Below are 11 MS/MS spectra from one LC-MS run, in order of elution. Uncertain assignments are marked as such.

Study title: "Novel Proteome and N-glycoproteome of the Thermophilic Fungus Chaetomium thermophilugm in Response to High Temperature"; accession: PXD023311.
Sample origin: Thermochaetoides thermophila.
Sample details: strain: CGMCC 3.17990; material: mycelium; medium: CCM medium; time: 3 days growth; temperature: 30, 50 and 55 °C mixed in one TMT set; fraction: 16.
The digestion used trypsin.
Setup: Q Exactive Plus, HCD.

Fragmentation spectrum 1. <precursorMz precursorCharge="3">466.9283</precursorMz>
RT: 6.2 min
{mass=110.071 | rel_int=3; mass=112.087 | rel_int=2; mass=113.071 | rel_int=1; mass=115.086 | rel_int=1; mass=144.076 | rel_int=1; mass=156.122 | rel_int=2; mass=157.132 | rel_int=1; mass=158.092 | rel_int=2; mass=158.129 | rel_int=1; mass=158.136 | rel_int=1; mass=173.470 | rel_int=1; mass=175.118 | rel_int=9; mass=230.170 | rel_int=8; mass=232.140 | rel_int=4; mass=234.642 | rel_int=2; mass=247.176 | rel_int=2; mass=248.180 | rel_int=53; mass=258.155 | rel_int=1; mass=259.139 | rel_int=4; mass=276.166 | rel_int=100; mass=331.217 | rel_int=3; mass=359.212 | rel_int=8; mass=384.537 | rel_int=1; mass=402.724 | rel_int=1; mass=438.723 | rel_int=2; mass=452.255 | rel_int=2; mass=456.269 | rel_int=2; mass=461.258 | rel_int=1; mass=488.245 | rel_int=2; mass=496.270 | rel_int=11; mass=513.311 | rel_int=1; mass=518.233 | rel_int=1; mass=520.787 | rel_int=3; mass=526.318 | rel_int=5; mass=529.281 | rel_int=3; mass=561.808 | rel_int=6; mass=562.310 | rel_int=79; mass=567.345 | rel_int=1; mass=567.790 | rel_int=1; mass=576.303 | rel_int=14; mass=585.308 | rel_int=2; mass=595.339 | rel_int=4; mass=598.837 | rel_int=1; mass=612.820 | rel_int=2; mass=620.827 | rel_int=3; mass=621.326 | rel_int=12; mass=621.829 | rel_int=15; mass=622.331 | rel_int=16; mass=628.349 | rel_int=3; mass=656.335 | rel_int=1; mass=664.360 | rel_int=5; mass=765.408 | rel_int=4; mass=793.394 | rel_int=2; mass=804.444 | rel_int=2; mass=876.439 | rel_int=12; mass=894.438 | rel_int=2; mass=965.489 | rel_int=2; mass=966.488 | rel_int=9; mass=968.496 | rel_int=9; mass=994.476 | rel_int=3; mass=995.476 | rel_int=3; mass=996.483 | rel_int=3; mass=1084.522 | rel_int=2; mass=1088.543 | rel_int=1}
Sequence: no confident match

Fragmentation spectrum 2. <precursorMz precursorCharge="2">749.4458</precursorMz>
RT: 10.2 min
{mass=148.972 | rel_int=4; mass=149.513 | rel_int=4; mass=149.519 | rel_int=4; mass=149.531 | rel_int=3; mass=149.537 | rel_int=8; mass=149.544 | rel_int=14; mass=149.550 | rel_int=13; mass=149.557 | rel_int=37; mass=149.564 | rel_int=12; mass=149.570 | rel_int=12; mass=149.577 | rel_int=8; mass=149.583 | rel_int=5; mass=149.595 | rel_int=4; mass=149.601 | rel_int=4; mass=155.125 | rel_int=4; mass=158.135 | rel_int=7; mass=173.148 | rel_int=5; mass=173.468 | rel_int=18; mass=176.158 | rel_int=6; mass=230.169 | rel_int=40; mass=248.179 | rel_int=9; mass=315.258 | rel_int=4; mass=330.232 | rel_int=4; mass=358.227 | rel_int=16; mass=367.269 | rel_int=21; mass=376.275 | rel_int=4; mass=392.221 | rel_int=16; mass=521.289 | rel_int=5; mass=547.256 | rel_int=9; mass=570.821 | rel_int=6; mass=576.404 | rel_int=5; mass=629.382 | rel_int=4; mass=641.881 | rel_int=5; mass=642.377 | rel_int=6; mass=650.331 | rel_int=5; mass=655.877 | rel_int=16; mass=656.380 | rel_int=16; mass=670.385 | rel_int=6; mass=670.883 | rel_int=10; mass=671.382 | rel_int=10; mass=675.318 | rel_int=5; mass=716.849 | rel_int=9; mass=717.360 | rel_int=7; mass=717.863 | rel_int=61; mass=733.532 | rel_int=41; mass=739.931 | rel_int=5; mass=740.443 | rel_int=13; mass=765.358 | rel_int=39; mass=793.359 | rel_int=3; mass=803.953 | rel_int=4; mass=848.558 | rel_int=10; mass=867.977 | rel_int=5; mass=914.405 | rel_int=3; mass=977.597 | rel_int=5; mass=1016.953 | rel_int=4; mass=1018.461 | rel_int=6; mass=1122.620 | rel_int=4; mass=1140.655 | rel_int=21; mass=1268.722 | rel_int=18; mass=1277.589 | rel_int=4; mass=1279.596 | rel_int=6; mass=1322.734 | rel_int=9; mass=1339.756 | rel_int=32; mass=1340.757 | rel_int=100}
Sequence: none found

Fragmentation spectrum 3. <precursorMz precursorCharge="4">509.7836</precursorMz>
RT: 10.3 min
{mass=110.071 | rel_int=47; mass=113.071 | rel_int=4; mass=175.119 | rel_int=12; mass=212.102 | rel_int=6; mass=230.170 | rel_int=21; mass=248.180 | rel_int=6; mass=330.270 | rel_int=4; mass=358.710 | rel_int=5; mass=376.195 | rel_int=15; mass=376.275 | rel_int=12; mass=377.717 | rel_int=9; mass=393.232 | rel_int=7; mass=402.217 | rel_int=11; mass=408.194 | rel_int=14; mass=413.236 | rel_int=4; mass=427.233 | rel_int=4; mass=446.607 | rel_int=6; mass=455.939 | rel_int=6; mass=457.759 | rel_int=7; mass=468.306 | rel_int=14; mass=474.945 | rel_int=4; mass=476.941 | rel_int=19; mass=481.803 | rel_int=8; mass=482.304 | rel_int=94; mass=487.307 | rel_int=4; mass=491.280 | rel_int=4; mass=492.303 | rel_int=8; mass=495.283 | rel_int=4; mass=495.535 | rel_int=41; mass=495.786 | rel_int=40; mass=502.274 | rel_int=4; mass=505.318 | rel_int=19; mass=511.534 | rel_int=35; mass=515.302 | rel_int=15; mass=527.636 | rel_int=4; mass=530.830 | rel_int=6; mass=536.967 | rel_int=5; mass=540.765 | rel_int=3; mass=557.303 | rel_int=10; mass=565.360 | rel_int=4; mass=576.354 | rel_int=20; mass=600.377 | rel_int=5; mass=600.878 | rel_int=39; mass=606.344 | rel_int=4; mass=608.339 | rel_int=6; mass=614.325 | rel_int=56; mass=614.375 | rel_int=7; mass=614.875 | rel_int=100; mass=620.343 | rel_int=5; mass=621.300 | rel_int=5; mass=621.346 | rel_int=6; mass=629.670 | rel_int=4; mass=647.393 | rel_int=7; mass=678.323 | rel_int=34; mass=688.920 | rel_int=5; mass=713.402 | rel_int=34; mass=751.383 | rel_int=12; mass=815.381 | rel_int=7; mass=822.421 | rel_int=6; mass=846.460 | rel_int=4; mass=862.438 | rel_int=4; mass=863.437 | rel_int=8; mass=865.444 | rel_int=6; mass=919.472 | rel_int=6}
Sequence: not identified

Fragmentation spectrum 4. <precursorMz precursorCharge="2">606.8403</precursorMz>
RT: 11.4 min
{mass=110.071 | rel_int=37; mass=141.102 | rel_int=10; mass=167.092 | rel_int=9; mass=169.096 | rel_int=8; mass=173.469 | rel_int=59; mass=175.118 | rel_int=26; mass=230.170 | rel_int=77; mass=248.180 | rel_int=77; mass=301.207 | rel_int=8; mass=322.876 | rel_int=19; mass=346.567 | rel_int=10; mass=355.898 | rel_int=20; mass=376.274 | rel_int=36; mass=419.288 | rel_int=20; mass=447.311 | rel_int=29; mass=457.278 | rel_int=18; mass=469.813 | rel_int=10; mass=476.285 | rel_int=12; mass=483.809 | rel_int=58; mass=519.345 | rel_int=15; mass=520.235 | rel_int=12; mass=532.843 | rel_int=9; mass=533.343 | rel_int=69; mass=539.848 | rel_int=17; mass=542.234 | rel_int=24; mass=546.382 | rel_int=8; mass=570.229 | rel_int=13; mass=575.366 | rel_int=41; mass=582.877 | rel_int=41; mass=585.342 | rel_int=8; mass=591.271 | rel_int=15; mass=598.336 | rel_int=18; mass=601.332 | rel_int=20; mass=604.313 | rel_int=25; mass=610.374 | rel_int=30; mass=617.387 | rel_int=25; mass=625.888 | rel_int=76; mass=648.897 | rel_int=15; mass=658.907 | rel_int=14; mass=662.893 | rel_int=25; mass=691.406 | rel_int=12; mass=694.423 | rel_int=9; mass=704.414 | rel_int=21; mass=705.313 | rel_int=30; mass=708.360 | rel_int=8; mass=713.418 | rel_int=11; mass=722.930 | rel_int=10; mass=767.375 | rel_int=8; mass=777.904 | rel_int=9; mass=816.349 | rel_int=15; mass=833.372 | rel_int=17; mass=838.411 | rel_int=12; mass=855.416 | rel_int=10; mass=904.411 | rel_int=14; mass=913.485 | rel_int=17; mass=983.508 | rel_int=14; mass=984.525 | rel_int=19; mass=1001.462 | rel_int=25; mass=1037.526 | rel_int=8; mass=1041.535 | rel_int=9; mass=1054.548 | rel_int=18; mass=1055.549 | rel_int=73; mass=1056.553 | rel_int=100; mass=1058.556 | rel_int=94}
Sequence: unknown
Several fragments fit a peptide of similar m/z: [TMT6plex]-ASTDYAK[TMT6plex] [z=2] - y1 (376.27) | y2 (447.31) | b4 (604.31) | y3 (610.37) | b5 (767.38) | b6 (838.41) | y6 (913.49)

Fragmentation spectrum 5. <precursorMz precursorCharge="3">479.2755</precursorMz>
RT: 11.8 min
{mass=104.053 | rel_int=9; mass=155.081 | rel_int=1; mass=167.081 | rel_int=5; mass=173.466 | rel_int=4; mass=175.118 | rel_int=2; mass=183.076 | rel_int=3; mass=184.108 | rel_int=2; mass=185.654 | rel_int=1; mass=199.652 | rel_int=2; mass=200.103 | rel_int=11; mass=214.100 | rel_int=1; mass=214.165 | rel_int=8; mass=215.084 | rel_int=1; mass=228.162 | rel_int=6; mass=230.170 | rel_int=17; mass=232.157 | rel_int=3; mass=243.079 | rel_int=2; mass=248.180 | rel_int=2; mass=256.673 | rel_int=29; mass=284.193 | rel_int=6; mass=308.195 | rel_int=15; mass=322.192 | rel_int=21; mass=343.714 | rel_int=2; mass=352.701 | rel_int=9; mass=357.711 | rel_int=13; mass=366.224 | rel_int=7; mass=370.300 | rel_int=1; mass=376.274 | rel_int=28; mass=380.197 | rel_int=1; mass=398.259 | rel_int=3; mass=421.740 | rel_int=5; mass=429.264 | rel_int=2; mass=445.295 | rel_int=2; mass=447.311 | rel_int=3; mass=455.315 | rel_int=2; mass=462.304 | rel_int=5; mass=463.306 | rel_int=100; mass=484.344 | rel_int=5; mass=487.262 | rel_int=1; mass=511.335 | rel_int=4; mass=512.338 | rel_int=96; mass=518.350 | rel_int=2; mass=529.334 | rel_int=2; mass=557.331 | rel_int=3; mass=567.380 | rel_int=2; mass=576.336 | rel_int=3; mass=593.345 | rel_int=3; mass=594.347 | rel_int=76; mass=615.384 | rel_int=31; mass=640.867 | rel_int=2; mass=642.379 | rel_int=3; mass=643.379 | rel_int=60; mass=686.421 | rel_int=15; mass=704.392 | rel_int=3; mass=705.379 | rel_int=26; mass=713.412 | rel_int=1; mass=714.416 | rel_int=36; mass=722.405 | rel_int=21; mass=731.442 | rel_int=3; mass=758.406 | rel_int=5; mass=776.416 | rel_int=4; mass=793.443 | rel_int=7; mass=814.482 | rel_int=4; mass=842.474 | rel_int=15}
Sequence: none found

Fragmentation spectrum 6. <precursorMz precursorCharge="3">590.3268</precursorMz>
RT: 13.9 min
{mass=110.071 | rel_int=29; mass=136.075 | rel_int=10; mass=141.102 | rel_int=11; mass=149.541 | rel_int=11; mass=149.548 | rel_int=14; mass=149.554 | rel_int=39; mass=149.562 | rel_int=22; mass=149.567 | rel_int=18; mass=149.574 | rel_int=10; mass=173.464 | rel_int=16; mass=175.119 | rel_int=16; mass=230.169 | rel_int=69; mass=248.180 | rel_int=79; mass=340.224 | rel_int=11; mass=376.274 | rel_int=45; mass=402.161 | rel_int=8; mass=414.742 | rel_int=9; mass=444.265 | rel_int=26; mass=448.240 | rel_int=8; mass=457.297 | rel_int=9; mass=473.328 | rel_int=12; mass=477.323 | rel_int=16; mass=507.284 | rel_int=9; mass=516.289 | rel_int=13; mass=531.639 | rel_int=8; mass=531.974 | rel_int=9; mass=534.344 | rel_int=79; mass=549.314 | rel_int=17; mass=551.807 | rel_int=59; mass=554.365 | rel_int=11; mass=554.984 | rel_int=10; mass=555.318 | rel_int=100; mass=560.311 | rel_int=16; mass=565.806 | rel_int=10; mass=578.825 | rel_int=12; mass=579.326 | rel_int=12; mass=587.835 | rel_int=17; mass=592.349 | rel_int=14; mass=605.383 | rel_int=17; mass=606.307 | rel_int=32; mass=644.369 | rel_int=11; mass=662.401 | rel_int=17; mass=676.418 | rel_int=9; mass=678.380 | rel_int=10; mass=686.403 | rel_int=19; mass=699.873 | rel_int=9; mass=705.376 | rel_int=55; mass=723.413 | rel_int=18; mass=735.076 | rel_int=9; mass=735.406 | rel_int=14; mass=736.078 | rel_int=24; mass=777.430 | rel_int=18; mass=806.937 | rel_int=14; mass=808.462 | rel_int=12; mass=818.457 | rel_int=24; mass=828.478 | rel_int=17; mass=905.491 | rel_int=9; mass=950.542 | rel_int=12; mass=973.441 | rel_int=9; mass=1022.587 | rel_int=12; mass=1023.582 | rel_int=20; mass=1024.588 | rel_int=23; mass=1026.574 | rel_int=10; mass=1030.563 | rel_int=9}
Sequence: no peptide assigned

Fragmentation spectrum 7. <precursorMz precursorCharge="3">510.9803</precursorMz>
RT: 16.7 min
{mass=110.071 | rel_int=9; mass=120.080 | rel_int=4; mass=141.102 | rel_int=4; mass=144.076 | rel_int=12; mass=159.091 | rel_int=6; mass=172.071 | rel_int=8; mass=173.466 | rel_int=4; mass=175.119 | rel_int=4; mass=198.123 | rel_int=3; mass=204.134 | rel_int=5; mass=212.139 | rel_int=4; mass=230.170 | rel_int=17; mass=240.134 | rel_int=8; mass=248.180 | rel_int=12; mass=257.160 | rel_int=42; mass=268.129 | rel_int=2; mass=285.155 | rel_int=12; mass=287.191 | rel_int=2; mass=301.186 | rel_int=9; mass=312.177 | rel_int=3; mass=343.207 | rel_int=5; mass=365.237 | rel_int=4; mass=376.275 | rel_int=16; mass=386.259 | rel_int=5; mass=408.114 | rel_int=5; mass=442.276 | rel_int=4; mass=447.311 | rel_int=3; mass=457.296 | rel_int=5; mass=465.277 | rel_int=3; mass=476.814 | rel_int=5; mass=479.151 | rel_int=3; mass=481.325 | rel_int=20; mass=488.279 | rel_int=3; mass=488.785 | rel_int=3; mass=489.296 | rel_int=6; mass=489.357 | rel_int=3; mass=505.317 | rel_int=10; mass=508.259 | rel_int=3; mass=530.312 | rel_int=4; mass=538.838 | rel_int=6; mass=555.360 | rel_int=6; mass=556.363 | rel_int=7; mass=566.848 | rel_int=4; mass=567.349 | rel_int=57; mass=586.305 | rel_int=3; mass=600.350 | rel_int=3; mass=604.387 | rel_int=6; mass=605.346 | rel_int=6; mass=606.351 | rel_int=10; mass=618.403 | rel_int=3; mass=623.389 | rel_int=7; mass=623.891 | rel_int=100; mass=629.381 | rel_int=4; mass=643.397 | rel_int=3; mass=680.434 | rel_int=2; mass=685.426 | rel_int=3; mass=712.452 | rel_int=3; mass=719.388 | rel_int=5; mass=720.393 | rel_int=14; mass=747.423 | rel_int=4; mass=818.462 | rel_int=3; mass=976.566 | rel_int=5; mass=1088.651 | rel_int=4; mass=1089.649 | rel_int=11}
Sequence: not identified

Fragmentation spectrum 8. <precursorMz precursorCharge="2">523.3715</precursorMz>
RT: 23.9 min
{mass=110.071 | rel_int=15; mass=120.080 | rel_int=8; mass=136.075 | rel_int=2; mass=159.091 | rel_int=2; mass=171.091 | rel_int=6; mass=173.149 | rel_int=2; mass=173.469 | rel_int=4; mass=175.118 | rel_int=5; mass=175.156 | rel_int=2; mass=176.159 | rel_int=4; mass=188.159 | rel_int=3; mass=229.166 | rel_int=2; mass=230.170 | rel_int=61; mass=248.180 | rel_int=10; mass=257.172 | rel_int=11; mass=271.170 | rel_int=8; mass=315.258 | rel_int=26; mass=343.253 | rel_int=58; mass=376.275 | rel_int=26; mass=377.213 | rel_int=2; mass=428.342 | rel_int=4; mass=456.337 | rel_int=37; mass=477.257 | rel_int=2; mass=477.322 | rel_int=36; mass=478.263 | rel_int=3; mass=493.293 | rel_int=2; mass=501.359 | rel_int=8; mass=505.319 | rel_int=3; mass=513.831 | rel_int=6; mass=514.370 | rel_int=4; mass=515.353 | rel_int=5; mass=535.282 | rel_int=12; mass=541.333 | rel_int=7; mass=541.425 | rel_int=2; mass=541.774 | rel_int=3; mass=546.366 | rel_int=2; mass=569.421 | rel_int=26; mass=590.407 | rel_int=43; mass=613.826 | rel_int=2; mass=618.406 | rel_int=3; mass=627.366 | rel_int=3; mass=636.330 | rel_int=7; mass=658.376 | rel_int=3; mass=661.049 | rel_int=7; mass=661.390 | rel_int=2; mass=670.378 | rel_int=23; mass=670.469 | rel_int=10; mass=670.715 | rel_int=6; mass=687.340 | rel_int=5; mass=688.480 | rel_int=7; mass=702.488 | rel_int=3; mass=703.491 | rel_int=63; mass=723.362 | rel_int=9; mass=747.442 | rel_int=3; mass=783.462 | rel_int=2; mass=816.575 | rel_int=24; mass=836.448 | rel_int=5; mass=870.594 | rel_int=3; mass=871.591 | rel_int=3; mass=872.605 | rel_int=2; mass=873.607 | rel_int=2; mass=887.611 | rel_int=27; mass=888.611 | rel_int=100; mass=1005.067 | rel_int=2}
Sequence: not identified

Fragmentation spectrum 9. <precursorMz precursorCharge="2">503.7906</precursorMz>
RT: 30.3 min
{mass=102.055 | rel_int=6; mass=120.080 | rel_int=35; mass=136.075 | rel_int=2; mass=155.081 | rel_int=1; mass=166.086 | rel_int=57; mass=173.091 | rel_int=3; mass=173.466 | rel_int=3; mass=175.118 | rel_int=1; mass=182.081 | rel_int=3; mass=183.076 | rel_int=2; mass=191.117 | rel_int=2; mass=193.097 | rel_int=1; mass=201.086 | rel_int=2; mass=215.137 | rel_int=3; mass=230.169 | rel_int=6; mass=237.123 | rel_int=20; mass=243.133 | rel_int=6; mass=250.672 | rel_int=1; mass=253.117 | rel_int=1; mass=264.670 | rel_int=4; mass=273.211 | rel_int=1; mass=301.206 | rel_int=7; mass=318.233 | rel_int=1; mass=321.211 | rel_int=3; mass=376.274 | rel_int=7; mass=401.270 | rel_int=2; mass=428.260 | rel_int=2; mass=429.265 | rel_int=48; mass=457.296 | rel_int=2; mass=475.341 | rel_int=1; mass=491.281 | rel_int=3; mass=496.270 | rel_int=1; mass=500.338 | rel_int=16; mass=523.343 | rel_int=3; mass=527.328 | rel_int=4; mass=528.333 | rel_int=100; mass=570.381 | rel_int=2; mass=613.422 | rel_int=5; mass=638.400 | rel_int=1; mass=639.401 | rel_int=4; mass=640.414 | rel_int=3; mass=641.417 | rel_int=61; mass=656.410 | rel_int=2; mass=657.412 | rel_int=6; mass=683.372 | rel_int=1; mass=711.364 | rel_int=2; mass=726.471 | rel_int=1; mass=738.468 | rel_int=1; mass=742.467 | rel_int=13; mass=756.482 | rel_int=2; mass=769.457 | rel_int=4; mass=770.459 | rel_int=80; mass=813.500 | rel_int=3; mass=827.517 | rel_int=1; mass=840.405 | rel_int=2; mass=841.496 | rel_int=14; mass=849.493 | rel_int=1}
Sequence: [TMT6plex]-AQVLEAF
Confidence: probable, 90%
Next best: none close
Marked peaks: b3 (528.33) | b5 (770.46) | b4 (641.42) | y1 (166.09) | b2 (429.27) | imm(F) (120.08) | y2 (237.12) | a3 (500.34) | b6 (841.50) | a5 (742.47) | b1 (301.21) | int LE (243.13) | imm(E) (102.06) | whole tag (230.17) | a4 (613.42) | int EA-CO (173.09) | int LE-CO (215.14) | a6 (813.50) | a2 (401.27) | int EA (201.09) | int EA-H2O (183.08) | a1 (273.21)

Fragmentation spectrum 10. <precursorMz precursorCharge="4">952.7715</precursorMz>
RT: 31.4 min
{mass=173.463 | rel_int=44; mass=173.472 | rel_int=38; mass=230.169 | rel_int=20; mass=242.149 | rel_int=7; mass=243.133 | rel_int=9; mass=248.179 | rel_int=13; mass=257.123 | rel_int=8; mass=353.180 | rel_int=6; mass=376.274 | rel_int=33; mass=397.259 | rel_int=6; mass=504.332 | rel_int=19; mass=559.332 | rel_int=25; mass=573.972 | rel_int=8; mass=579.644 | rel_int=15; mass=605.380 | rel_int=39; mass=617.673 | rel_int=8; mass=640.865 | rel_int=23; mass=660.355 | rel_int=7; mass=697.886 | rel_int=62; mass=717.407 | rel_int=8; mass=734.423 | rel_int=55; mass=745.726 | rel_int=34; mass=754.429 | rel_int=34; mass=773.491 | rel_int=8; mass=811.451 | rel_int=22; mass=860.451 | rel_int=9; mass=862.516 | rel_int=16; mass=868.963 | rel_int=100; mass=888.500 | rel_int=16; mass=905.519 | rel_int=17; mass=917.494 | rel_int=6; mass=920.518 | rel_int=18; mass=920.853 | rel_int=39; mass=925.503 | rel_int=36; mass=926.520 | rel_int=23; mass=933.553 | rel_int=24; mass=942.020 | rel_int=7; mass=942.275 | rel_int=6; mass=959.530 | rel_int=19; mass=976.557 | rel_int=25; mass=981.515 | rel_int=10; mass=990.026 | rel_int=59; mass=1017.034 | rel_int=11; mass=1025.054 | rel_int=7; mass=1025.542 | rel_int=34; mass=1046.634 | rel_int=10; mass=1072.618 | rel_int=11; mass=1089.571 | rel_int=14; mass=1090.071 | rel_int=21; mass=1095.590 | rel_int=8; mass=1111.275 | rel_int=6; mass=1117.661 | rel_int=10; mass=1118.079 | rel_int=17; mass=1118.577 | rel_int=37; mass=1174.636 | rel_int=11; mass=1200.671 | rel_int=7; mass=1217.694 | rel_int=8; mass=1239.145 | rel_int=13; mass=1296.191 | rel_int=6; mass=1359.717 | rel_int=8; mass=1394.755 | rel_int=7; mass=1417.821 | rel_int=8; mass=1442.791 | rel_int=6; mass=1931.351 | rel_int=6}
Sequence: not identified

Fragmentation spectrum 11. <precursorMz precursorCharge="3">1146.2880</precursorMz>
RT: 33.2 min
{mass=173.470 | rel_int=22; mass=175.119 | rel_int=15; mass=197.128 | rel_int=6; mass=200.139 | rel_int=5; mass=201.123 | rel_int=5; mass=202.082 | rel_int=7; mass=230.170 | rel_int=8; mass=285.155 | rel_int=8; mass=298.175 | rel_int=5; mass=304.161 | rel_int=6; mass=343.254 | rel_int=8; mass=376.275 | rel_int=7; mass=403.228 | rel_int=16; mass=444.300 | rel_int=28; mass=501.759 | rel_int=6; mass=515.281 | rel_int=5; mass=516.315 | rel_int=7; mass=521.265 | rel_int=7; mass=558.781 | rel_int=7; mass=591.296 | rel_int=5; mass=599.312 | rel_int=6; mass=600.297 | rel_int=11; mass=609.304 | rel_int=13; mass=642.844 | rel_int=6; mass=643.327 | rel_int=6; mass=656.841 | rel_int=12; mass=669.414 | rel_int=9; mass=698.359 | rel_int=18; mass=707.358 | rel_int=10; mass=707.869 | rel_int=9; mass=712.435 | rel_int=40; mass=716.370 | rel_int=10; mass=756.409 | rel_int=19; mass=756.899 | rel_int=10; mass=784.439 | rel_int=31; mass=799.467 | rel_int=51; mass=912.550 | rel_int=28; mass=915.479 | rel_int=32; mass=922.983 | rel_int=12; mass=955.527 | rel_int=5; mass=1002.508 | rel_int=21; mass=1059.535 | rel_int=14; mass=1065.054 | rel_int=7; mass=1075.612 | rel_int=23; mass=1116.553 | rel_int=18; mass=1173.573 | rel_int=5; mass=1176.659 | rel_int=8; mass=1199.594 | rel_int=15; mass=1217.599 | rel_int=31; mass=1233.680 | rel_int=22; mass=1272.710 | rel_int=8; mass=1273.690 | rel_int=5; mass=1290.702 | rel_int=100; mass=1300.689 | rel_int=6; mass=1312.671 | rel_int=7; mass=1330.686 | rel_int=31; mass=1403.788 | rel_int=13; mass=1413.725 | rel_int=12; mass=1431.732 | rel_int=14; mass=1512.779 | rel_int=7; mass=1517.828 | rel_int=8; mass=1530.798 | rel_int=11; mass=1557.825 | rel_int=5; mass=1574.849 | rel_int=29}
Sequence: no reliable match